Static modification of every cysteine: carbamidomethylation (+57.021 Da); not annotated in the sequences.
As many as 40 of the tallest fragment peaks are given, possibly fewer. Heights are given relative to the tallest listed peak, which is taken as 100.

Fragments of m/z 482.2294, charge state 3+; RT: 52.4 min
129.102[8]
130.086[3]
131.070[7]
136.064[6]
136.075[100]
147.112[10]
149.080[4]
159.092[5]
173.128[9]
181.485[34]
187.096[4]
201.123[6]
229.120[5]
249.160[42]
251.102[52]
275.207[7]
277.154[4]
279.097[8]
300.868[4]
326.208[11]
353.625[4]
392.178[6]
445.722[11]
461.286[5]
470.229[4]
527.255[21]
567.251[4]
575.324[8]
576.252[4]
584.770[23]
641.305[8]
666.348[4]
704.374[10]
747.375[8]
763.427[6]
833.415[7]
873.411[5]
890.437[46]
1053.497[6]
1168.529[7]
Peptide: YLDYGEENWKK (prob. 99%)
Mods: none; Calculated mass: 1443.6670 Da; Share of listed intensity explained: 79%; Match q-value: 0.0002; Protein: Leucine--tRNA ligase, cytoplasmic (LARS1, Q9P2J5); Position in protein: 531-541; Measured neutral mass: 1443.666 Da; Peptide ends: one end was not made by the enzyme; Order not shown by the fragments: none
Matched peaks: 136.075 imm(Y), 251.102 int(DY-CO), 890.437 y7, 249.160 a2, 584.770 y9++, 527.255 y8++, 445.722 y7++, 704.374 y5, 147.112 y1, 279.097 int(DY), 129.102 y1-H2O, 641.305 y10++, 575.324 y4, 275.207 y2, 1168.529 y9, 833.415 y6, 201.123 int(LD-CO), 1053.497 y8, 392.178 b3, 461.286 y3, 873.411 y7-NH3, 229.120 int(LD), 159.092 imm(W), 576.252 y9-NH3++, 277.154 b2, 130.086 y1-NH3

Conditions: Sample from Homo sapiens. Enzyme: trypsin. Analysis was carried out on Orbitrap Eclipse.